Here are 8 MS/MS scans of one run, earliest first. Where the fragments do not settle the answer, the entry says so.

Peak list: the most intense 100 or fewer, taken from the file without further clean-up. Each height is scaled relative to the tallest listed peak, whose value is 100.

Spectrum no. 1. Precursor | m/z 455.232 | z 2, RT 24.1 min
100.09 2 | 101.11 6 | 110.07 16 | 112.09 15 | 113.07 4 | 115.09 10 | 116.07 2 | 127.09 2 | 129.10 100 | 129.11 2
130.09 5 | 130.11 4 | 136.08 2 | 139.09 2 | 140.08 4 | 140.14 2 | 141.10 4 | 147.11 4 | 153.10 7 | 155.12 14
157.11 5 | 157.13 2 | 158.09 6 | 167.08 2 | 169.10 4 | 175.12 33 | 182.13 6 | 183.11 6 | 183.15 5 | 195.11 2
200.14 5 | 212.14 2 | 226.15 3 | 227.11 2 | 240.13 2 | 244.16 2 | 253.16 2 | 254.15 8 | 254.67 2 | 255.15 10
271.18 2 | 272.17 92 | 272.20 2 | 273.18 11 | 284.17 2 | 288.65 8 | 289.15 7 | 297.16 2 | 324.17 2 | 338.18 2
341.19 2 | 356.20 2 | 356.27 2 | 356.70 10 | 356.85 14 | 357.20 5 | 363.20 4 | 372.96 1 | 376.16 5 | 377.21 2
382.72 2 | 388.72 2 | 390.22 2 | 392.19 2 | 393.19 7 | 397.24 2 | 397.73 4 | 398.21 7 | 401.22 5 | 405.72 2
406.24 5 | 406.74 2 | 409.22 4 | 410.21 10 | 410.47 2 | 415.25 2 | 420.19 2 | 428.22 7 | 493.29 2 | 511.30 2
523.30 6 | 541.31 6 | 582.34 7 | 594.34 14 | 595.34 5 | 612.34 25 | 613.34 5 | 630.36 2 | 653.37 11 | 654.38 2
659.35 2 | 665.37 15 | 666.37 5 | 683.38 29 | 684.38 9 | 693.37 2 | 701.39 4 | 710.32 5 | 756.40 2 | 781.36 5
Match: KAALSS[+79.9663]PR (fairly confident)
Annotation: 101.11 [a1]; 112.09 [R-NH3 immonium]; 157.11 [y1-H2O]; 158.09 [y1-NH3]; 175.12 [y1]; 182.13 [b2-H2O]; 183.11 [b2-NH3]; 200.14 [b2]; 253.16 [b3-H2O]; 254.15 [b3-NH3]; 255.15 [y2-NH3]; 271.18 [b3]; 272.17 [y2]; 273.18 [y2 M+1]; 341.19 [y3-H3PO4]; 406.24 [p-H3PO4^2]; 428.22 [y4-H3PO4]; 541.31 [y5-H3PO4]; 612.34 [y6-H3PO4]; 613.34 [y6-H3PO4 M+1]; 683.38 [y7-H3PO4]; 684.38 [y7-H3PO4 M+1]; 710.32 [y6]; 781.36 [y7]

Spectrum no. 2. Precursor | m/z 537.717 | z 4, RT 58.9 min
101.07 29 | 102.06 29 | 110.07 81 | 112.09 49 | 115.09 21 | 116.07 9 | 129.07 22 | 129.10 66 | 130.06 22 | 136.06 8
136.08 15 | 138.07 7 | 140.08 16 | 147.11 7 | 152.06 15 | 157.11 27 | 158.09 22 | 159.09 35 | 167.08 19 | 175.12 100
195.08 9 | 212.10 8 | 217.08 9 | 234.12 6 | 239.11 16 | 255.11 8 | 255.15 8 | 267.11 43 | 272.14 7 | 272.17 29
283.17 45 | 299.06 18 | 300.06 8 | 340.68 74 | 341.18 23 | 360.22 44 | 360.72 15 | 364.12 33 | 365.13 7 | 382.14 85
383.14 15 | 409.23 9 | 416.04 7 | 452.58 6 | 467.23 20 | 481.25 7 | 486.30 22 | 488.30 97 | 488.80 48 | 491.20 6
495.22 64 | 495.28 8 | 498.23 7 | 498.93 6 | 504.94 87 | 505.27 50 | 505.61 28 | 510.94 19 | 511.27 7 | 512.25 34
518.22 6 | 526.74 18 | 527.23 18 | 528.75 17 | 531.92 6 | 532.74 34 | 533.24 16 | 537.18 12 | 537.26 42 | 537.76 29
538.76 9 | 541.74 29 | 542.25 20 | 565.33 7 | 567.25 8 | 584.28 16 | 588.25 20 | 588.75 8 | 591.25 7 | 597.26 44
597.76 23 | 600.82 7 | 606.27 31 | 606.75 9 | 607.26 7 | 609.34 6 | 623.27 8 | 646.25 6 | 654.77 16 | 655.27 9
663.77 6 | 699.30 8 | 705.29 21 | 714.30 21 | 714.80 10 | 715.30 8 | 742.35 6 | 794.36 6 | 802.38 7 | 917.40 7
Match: HEDLQTDESS[+79.9663]MDDRHPR (leaning); HEDLQTDES[+79.9663]SMDDRHPR (doubtful)
Same sequence; the site is what is uncertain.
Annotation (top candidate): 101.07 [Q immonium]; 102.06 [E immonium]; 110.07 [H immonium]; 112.09 [R-NH3 immonium]; 157.11 [y1-H2O]; 158.09 [y1-NH3]; 175.12 [y1]; 239.11 [a2]; 255.15 [y2-NH3]; 267.11 [b2]; 272.17 [y2]; 283.17 [y4^2]; 340.68 [y5^2]; 341.18 [y5^2 M+1]; 364.12 [b3-H2O]; 365.13 [b3-H2O M+1]; 382.14 [b3]; 383.14 [b3 M+1]; 409.23 [y3]; 467.23 [a4]; 495.22 [b4]; 498.23 [y8-H3PO4^2]; 541.74 [y9-H3PO4^2]; 542.25 [y9-H3PO4^2 M+1]; 565.33 [y4]; 606.27 [y10-H3PO4^2]; 623.27 [b5]; 646.25 [y10-H2O^2]; 663.77 [y11-H3PO4^2]; 714.30 [y12-H3PO4^2]; 714.80 [y12-H3PO4^2 M+1]; 715.30 [y12-H3PO4^2 M+2]

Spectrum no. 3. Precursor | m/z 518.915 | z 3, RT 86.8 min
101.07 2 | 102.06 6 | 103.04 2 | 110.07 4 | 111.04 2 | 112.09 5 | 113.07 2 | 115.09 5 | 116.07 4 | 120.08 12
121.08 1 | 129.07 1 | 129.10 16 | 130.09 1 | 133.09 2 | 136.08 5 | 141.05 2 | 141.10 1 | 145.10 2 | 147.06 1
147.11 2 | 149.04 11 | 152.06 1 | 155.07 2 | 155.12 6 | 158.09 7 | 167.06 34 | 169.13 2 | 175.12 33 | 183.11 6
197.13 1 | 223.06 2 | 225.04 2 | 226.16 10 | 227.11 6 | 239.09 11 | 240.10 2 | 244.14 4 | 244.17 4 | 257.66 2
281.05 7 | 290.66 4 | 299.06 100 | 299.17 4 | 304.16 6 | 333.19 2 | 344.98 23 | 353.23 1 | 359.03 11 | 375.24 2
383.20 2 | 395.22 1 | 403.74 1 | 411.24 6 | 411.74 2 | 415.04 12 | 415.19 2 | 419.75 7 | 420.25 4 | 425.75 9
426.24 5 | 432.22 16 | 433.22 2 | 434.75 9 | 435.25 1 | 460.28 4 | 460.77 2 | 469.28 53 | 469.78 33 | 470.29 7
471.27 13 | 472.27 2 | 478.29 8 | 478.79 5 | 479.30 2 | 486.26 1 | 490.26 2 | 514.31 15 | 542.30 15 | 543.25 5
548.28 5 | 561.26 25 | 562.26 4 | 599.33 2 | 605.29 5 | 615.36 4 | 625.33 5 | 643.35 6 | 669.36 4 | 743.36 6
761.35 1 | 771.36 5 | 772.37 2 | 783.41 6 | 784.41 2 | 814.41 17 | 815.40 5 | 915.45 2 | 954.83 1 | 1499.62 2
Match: SRLNATAS[+79.9663]LEQER (confident)
Annotation: 101.07 [Q immonium]; 102.06 [E immonium]; 112.09 [R-NH3 immonium]; 158.09 [y1-NH3]; 175.12 [y1]; 227.11 [b2-NH3]; 244.14 [b2]; 304.16 [y2]; 415.19 [y3-NH3]; 432.22 [y3]; 433.22 [y3 M+1]; 471.27 [b4]; 472.27 [b4 M+1]; 514.31 [a5]; 542.30 [b5]; 543.25 [y4-H2O]; 561.26 [y4]; 615.36 [a6]; 625.33 [b6-H2O]; 643.35 [b6]; 743.36 [y6-H3PO4]; 783.41 [b8-H3PO4]; 784.41 [b8-H3PO4 M+1]; 814.41 [y7-H3PO4]; 915.45 [y8-H3PO4]

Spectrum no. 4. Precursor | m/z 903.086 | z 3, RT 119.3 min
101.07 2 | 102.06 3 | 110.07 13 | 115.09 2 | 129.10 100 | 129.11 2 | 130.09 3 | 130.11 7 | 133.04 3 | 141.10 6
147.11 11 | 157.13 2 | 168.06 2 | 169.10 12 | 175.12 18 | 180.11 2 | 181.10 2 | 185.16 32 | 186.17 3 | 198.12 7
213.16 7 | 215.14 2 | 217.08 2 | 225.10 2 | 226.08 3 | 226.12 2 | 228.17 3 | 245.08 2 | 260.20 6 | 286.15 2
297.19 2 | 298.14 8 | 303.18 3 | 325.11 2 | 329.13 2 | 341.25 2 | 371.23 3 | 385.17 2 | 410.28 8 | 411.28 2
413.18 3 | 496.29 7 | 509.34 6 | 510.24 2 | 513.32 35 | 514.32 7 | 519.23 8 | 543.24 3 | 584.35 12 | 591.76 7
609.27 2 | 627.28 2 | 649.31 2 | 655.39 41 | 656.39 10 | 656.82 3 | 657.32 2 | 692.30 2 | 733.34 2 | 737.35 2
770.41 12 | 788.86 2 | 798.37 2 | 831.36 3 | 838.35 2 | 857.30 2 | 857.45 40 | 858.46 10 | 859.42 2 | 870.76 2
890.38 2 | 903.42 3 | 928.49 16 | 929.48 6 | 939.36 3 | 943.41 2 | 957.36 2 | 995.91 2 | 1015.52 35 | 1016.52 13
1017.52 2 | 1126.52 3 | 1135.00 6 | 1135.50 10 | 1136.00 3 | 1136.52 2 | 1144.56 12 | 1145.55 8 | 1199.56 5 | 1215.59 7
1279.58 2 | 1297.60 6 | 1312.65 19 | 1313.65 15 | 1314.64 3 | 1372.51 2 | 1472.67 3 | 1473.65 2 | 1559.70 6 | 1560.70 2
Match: LVKS[+79.9663]VSESHTSC[+57.0215]PAESASDAAPLQR (tentative); LVKSVSES[+79.9663]HTSC[+57.0215]PAESASDAAPLQR (doubtful); LVKSVS[+79.9663]ESHTSC[+57.0215]PAESASDAAPLQR (doubtful); LVKSVSESHT[+79.9663]SC[+57.0215]PAESASDAAPLQR (doubtful)
Same sequence; the site is what is uncertain.
Annotation (top candidate): 101.07 [Q immonium]; 102.06 [E immonium]; 110.07 [H immonium]; 129.11 [R immonium]; 133.04 [C(cam) immonium]; 141.10 [internal PA-CO]; 169.10 [internal PA]; 175.12 [y1]; 185.16 [a2]; 186.17 [a2 M+1]; 213.16 [b2]; 217.08 [internal SE]; 225.10 [internal SH]; 228.17 [internal VK]; 286.15 [y2-NH3]; 298.14 [internal PAE]; 303.18 [y2]; 329.13 [internal C[+57.0215]PA]; 341.25 [b3]; 385.17 [internal PAES]; 410.28 [b4-H3PO4]; 411.28 [b4-H3PO4 M+1]; 413.18 [internal SHTS]; 496.29 [y4-NH3]; 509.34 [b5-H3PO4]; 513.32 [y4]; 514.32 [y4 M+1]; 543.24 [internal PAESAS]; 584.35 [y5]; 649.31 [b12-H3PO4^2]; 655.39 [y6]; 656.39 [y6 M+1]; 656.82 [y13^2]; 657.32 [y13^2 M+1]; 770.41 [y7]; 838.35 [b15-NH3^2]; 857.45 [y8]; 858.46 [y8 M+1]; 890.38 [b16^2]; 928.49 [y9]; 1015.52 [y10]; 1016.52 [y10 M+1]; 1017.52 [y10 M+2]; 1135.00 [y22-H3PO4^2]; 1135.50 [y22-H3PO4^2 M+1]; 1136.00 [y22-H3PO4^2 M+2]; 1144.56 [y11]; 1215.59 [y12]; 1312.65 [y13]; 1313.65 [y13 M+1]; 1472.67 [y14]; 1559.70 [y15]; 1560.70 [y15 M+1]

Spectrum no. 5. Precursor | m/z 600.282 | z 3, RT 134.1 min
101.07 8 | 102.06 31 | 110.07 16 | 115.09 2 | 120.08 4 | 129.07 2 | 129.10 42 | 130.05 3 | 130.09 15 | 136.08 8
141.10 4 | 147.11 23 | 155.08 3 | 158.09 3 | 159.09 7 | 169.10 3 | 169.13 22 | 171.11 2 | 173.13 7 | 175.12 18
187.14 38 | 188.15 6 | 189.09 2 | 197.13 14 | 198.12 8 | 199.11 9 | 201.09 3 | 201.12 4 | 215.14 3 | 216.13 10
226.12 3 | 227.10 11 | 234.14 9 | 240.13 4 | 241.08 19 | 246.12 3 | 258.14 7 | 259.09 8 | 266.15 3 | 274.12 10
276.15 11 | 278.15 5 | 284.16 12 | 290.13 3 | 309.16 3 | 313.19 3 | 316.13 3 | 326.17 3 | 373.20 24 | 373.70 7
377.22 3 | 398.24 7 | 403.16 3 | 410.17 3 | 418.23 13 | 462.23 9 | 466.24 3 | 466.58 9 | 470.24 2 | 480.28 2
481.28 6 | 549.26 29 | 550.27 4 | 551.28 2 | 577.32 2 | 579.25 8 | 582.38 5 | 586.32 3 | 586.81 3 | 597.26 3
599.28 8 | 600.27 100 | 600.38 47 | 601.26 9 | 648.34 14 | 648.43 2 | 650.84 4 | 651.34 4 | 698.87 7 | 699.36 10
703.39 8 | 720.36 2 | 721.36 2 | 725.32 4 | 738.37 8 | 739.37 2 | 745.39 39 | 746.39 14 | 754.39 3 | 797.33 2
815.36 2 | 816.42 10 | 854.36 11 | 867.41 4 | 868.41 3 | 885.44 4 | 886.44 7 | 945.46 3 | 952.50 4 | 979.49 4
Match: KSS[+79.9663]LTQEEAPVSWEK (fairly confident); KS[+79.9663]SLTQEEAPVSWEK (doubtful); KSSLT[+79.9663]QEEAPVSWEK (doubtful)
Same sequence; the site is what is uncertain.
Annotation (top candidate): 101.07 [Q immonium]; 102.06 [E immonium]; 129.10 [y1-H2O]; 130.09 [y1-NH3]; 147.11 [y1]; 159.09 [W immonium]; 198.12 [b2-H2O]; 199.11 [b2-NH3]; 216.13 [b2]; 258.14 [y2-H2O]; 266.15 [internal PVS-H2O]; 276.15 [y2]; 284.16 [internal PVS]; 290.13 [b5-H2O^2]; 373.20 [y6^2]; 373.70 [y6^2 M+1]; 403.16 [internal SWE]; 462.23 [y3]; 470.24 [internal PVSW]; 549.26 [y4]; 550.27 [y4 M+1]; 579.25 [b5-H2O]; 597.26 [b5]; 599.28 [internal PVSWE]; 725.32 [b6]; 745.39 [y6]; 746.39 [y6 M+1]; 816.42 [y7]; 854.36 [b7]; 945.46 [y8]

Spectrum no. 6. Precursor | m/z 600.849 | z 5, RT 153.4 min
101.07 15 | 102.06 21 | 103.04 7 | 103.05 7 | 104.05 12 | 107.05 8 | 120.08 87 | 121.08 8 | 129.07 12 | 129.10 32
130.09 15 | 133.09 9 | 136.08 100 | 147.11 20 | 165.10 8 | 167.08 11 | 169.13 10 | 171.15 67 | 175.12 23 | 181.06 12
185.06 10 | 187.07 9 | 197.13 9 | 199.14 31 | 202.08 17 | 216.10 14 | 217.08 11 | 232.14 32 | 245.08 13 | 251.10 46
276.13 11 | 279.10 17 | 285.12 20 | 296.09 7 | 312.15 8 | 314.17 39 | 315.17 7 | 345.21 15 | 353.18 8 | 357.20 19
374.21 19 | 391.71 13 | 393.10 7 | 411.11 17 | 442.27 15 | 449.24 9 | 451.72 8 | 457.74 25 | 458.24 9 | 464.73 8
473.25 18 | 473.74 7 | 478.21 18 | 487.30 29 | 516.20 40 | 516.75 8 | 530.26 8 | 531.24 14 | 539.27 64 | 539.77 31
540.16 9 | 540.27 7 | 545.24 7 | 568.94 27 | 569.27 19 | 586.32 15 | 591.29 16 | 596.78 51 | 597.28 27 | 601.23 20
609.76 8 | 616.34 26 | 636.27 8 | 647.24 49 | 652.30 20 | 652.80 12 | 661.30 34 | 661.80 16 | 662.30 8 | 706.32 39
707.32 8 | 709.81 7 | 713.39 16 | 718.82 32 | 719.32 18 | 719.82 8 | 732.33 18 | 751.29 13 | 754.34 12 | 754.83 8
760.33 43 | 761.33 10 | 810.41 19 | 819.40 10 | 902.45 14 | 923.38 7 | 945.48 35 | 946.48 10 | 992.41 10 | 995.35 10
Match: VVDYSQFQES[+79.9663]DDADEDYGRDSGPPTK (leaning); VVDYS[+79.9663]QFQESDDADEDYGRDSGPPTK (doubtful)
Same sequence; the site is what is uncertain.
Annotation (top candidate): 101.07 [Q immonium]; 102.06 [E immonium]; 120.08 [F immonium]; 121.08 [F immonium M+1]; 129.10 [y1-H2O]; 130.09 [y1-NH3]; 136.08 [Y immonium]; 147.11 [y1]; 171.15 [a2]; 199.14 [b2]; 314.17 [b3]; 315.17 [b3 M+1]; 345.21 [y3]; 353.18 [internal GPPT]; 442.27 [y4]; 457.74 [y9^2]; 458.24 [y9^2 M+1]; 530.26 [y10-H2O^2]; 539.27 [y10^2]; 539.77 [y10^2 M+1]; 540.27 [y10^2 M+2]; 586.32 [y6]; 596.78 [y11^2]; 597.28 [y11^2 M+1]; 652.30 [y12-H2O^2]; 652.80 [y12-H2O^2 M+1]; 661.30 [y12^2]; 661.80 [y12^2 M+1]; 662.30 [y12^2 M+2]; 709.81 [y13-H2O^2]; 718.82 [y13^2]; 719.32 [y13^2 M+1]; 719.82 [y13^2 M+2]; 754.34 [y14^2]

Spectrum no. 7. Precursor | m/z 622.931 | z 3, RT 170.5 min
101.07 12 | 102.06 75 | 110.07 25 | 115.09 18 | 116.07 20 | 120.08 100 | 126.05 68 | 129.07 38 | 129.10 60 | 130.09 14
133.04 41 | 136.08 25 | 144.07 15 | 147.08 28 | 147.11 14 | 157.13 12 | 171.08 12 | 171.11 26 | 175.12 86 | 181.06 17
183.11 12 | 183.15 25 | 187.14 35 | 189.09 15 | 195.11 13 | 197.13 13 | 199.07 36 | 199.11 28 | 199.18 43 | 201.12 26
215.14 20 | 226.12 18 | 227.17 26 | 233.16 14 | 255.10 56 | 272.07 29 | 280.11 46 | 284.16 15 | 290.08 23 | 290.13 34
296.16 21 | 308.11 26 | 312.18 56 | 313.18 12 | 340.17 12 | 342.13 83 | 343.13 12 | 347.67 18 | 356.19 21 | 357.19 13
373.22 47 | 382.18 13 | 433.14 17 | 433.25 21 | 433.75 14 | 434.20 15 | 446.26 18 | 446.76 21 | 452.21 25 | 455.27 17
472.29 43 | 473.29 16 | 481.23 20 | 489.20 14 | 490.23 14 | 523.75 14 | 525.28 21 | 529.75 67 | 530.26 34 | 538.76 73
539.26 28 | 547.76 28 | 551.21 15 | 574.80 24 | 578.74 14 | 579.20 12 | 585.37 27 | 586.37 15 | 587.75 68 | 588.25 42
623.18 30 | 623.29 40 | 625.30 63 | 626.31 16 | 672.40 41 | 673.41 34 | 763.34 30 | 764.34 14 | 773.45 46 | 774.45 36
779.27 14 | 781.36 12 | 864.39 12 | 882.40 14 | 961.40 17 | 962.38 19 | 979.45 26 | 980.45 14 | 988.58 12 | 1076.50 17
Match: [+42.0106]-TEC[+57.0215]FLPPTSS[+79.9663]PSEHR (confident)
Annotation: 102.06 [E immonium]; 110.07 [H immonium]; 116.07 [a1]; 120.08 [F immonium]; 133.04 [C(cam) immonium]; 144.07 [b1]; 175.12 [y1]; 255.10 [b2-H2O]; 296.16 [internal PPT]; 312.18 [y2]; 313.18 [y2 M+1]; 347.67 [y6-H3PO4^2]; 433.14 [b3]; 455.27 [internal FLPP]; 490.23 [y9-H3PO4^2]; 538.76 [y10-H3PO4^2]; 539.26 [y10-H3PO4^2 M+1]; 578.74 [y10-H2O^2]; 587.75 [y10^2]; 588.25 [y10^2 M+1]; 625.30 [y5]; 626.31 [y5 M+1]; 781.36 [y7-H3PO4]; 882.40 [y8-H3PO4]; 962.38 [y8-H2O]; 979.45 [y9-H3PO4]; 980.45 [y9-H3PO4 M+1]; 1076.50 [y10-H3PO4]

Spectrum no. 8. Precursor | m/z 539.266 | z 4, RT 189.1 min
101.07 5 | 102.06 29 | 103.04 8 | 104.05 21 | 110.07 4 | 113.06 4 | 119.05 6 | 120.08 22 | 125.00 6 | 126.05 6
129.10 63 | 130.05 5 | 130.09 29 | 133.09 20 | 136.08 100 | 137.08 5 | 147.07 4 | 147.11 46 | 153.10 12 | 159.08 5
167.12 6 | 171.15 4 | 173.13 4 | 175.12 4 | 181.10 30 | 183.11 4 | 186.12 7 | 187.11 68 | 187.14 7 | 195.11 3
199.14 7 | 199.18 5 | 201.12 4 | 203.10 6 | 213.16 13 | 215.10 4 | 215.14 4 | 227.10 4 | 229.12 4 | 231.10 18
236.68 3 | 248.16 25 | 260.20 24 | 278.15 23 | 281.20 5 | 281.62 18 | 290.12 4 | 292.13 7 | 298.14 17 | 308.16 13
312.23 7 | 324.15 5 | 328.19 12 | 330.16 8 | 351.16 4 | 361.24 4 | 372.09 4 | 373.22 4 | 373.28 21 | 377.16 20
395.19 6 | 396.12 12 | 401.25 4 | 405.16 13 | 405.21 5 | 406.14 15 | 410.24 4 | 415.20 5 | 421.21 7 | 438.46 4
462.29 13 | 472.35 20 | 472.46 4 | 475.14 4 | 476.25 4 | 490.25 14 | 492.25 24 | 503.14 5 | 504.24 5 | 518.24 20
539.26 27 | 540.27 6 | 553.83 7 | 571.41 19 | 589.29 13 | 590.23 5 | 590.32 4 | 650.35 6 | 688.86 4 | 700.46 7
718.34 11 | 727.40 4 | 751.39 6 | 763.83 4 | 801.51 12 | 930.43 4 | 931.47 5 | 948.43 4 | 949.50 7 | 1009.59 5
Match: MS[+79.9663]GFIYQGKLPTTGMTITK (confident)
Annotation: 101.07 [Q immonium]; 104.05 [M immonium]; 120.08 [F immonium]; 129.10 [y1-H2O]; 130.09 [y1-NH3]; 136.08 [Y immonium]; 137.08 [Y immonium M+1]; 147.11 [y1]; 248.16 [y2]; 290.12 [internal TGM]; 361.24 [y3]; 372.09 [internal S[+79.9663]GF]; 405.16 [b4-H3PO4]; 405.21 [internal IYQ]; 462.29 [y4]; 475.14 [a4]; 503.14 [b4]; 518.24 [b5-H3PO4]; 539.26 [p^4]; 650.35 [y6]; 751.39 [y7]; 949.50 [y9]

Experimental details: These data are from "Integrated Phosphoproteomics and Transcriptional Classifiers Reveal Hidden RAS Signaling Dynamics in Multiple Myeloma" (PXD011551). In terms of species, the sample is from Homo sapiens. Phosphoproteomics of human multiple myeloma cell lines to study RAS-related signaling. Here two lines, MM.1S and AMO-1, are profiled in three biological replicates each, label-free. Digestion: trypsin. Spectra were acquired by HCD fragmentation; the instrument was Q Exactive Plus.